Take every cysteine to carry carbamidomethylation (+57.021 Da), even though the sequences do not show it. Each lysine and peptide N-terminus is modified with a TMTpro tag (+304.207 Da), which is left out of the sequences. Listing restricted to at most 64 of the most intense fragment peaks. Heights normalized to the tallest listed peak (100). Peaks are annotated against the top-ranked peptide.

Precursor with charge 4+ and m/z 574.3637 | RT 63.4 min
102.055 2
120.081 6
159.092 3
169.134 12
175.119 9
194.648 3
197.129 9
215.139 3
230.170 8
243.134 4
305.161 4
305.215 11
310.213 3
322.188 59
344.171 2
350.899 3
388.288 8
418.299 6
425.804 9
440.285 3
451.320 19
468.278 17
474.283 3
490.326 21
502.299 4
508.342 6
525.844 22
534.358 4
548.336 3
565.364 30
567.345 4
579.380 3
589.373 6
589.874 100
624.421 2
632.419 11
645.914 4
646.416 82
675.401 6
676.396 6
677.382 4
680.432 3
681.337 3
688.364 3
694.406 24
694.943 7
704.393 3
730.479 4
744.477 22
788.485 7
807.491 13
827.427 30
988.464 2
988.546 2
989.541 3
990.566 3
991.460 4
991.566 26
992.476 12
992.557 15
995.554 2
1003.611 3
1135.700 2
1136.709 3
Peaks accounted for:
102.055	imm. E
169.134	internal PV-CO
197.129	internal PV
215.139	internal IE-CO
243.134	internal IE
305.215	tag ion
310.213	internal LPV
418.299	b(1)
425.804	b(2) 2+
451.320	y(1)
490.326	b(3) 2+
525.844	b(4) 2+
548.336	y(2)-NH3
565.364	y(2)
589.874	b(5) 2+
646.416	b(6) 2+
676.396	y(3)-H2O
677.382	y(3)-NH3
694.406	y(3)
694.943	b(7) 2+
744.477	b(8) 2+
807.491	y(4)
1003.611	y(6)
Proposed sequence: LKEAQLPVIENK
Conf.: confident, 99%
Mods: only the fixed ones; Elemental formula: C86[13C]21H183N19[15N]6O28; Mass error: +2.9 ppm; Cleavages seen: 11 of 11; Precursor neutral mass: 2293.426 Da; Order taken from the database: none

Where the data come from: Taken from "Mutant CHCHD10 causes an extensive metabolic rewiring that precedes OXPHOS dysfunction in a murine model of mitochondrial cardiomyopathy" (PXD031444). The sample originates from Mus musculus. The sample: material: heart. Digestion protease: trypsin. MS2 spectra: HCD, acquired on Orbitrap Fusion Lumos.